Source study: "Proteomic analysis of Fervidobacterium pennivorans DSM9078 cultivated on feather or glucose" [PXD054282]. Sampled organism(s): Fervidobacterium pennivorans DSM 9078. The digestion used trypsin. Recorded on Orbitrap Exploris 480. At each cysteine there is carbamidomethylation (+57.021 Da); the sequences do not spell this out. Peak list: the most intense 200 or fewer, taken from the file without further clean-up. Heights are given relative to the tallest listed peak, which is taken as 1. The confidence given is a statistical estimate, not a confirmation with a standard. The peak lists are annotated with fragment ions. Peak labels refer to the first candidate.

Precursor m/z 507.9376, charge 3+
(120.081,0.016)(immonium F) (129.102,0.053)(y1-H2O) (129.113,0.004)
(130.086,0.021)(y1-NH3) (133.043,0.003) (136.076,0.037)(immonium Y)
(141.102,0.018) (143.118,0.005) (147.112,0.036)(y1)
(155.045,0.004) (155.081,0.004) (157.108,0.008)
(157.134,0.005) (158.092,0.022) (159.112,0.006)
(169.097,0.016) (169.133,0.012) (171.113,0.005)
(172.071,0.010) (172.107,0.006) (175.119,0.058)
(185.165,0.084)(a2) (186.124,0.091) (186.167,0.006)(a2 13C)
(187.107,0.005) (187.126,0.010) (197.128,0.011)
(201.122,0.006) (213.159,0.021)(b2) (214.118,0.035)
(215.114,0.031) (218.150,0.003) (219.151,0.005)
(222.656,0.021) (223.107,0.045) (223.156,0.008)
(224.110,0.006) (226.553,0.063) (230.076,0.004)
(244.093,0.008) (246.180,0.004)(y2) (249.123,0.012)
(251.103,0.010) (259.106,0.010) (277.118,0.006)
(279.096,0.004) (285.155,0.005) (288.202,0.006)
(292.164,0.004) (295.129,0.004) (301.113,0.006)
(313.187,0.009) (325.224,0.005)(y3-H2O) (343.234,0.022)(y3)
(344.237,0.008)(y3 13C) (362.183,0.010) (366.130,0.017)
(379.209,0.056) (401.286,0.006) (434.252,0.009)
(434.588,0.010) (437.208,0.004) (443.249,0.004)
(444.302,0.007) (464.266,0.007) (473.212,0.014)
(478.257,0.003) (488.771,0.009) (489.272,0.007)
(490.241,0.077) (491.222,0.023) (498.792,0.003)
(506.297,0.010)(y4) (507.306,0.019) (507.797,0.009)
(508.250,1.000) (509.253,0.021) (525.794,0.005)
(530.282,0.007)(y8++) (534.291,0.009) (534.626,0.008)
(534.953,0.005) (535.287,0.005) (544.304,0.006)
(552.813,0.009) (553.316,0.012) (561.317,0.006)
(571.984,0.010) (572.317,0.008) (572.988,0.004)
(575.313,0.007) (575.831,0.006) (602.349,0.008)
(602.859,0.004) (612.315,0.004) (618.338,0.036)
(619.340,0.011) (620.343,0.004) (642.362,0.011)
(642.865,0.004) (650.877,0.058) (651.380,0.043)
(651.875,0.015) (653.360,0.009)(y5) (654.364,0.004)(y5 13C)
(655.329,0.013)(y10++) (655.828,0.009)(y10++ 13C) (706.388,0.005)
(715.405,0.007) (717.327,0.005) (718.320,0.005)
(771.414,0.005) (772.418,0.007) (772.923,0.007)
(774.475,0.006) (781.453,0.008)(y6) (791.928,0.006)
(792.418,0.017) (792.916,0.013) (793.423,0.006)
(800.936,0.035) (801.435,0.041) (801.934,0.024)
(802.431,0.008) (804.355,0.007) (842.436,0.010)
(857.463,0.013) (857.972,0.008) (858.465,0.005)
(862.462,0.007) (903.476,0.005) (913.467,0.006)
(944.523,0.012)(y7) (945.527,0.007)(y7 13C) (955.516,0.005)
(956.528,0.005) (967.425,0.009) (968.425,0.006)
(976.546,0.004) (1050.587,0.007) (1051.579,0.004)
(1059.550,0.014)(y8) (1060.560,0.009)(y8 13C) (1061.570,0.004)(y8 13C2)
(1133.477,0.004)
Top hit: IVSYDYKFYPVK, secure, 99%
Mods: none
Elemental formula: C76H108N14O19
Calculated mass: 1520.7915 Da
Bonds covered: 9 of 11
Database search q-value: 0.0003
Protein match: ABC-type dipeptide/oligopeptide/nickel transport system, permease component (Ferpe_1839, H9UEE7)
Residues: 288-299
Residues the ladder does not order: I1-V2, S3-Y4